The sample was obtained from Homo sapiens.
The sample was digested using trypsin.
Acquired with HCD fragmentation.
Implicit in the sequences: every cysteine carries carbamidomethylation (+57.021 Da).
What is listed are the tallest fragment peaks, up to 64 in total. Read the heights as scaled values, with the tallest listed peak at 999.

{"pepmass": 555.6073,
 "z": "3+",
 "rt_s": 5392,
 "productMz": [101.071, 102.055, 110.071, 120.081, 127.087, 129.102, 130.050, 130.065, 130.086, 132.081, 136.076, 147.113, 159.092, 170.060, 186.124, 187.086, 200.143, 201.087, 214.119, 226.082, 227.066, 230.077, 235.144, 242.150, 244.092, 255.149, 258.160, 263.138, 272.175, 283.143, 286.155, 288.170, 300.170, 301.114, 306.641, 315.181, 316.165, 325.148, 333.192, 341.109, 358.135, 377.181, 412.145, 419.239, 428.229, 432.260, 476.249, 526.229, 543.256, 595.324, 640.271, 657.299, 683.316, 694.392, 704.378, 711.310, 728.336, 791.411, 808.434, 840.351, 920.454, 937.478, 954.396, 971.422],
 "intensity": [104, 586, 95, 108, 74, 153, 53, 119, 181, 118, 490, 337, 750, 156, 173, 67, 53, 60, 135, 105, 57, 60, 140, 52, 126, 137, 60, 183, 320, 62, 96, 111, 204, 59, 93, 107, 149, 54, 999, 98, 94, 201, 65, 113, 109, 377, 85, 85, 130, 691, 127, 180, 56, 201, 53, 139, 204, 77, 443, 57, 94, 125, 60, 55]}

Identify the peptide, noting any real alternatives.
WLQDNAENVYVWK
Assignment confidence: confident, 99%

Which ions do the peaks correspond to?
ion	m/z
immonium Q	101.071
immonium E	102.055
y1-H2O	129.102
y1-NH3	130.086
immonium Y	136.076
y1	147.113
immonium W	159.092
internal-NV-CO	186.124
internal-AE	201.087
internal-NV	214.119
internal-DN	230.077
internal-VY-CO	235.144
internal-LQ	242.150
internal-QD	244.092
internal-VW-CO	258.160
internal-VY	263.138
a2	272.175
internal-VW	286.155
b2	300.170
internal-DNA	301.114
y2-H2O	315.181
y2-NH3	316.165
y2	333.192
internal-QDN	358.135
internal-NVY	377.181
b3	428.229
y3	432.260
internal-NVYV	476.249
b4-NH3	526.229
b4	543.256
y4	595.324
b5-NH3	640.271
b5	657.299
y5	694.392
b6-NH3	711.310
b6	728.336
y6-NH3	791.411
y6	808.434
b7-NH3	840.351
y7-NH3	920.454
y7	937.478
b8-NH3	954.396
b8	971.422

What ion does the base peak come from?
m/z 333.192 = y2; the last 2 residues (WK), charge 1+.

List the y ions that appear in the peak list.
y1, y2, y3, y4, y5, y6 and y7.